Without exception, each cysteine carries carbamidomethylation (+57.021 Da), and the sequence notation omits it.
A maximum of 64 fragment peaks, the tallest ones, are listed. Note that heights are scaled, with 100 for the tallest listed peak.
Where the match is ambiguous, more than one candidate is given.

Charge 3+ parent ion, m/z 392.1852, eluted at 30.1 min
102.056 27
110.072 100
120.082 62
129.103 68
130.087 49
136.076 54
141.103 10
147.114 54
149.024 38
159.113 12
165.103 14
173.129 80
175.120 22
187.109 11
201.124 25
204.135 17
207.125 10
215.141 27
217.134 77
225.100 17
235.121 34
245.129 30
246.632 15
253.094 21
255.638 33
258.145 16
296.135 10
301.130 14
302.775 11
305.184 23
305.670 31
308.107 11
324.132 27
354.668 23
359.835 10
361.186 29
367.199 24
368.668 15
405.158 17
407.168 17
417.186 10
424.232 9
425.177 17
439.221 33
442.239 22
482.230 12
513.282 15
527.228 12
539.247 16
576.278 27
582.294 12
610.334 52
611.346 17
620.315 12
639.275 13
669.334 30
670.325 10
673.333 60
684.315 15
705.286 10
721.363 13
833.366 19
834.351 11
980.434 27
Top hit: PPFCPHYEK
Estimated confidence: near certain, 99%
PTMs: only the fixed ones
Calculated monoisotopic mass: 1173.5277 Da
Precursor mass error: +5.1 ppm
Matched intensity: 42%
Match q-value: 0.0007
Order taken from the database: Y7-E8
What each peak is:
102.056 27 imm E
110.072 100 imm H
120.082 62 imm F
129.103 68 y1-H2O
130.087 49 y1-NH3
136.076 54 imm Y
141.103 10 n/a
147.114 54 y1
149.024 38 n/a
159.113 12 n/a
165.103 14 n/a
173.129 80 n/a
175.120 22 n/a
187.109 11 n/a
201.124 25 n/a
204.135 17 n/a
207.125 10 n/a
215.141 27 n/a
217.134 77 n/a
225.100 17 n/a
235.121 34 n/a
245.129 30 n/a
246.632 15 n/a
253.094 21 n/a
255.638 33 n/a
258.145 16 y2-H2O
296.135 10 n/a
301.130 14 n/a
302.775 11 n/a
305.184 23 n/a
305.670 31 n/a
308.107 11 n/a
324.132 27 n/a
354.668 23 n/a
359.835 10 y8^3
361.186 29 n/a
367.199 24 n/a
368.668 15 b6^2
405.158 17 internal-PFC
407.168 17 n/a
417.186 10 y6^2
424.232 9 n/a
425.177 17 n/a
439.221 33 y3
442.239 22 n/a
482.230 12 n/a
513.282 15 n/a
527.228 12 internal-PHYE
539.247 16 y8^2
576.278 27 y4
582.294 12 n/a
610.334 52 n/a
611.346 17 n/a
620.315 12 n/a
639.275 13 internal-PFCPH
669.334 30 n/a
670.325 10 n/a
673.333 60 y5
684.315 15 n/a
705.286 10 n/a
721.363 13 n/a
833.366 19 y6
834.351 11 n/a
980.434 27 y7

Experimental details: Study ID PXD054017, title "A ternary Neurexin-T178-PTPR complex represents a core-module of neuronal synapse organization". Species listed for the study: Mus musculus and Rattus norvegicus. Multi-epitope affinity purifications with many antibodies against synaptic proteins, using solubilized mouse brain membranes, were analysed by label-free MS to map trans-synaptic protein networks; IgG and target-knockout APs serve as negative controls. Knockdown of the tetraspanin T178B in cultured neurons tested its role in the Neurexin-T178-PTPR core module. Protease: trypsin. Fragmentation = HCD.